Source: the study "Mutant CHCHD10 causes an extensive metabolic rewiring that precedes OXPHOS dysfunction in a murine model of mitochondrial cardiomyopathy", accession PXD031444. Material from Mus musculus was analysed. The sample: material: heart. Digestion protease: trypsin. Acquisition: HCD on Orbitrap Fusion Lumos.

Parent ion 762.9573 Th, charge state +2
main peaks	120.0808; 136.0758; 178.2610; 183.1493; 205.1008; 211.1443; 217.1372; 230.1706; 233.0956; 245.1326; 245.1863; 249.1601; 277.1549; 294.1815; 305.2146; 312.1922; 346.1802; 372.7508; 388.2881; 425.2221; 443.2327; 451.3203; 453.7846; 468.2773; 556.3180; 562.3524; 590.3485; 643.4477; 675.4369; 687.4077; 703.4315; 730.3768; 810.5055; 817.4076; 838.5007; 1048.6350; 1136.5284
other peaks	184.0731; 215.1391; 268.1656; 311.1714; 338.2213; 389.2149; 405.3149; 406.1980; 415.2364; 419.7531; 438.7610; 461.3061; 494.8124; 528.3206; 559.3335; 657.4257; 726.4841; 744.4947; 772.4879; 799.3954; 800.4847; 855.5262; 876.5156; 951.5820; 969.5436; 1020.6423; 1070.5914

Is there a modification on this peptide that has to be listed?
Modified: yes (a TMTpro tag on K4).

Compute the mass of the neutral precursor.
1523.900 Da, where the mass equals 2 times (m/z − 1.00728).

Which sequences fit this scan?
1. YLEK(tmtpro)PITMLL (99%)

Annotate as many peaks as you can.
y2 +LL (245.19) | y6 (687.41) | b2 +YL (277.15) | b3 +E (406.20) | b4 +K(tmtpro) (838.50) | b5^2+ +P (468.28) | b6 +I (1048.64) | a2 (249.16) | a4 (810.51) | a6 (1020.64) | internal PIT-H2O (294.18) | internal PIT (312.19) | internal ITM (346.18) | internal PITM (443.23) | internal PITML (556.32) | internal K(tmtpro)PI (643.45) | internal LEK(tmtpro)-H2O (657.43) | internal LEK(tmtpro) (675.44) | internal K(tmtpro)PIT (744.49) | internal LEK(tmtpro)P (772.49) | imm Y (136.08) | whole tag (305.21)

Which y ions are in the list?
y2 and y6.

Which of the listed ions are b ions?
b2, b3, b4, b5 and b6.

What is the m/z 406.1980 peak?
That's b3 at m/z 406.1980, in other words the first 3 residues (YLE), charge 1+.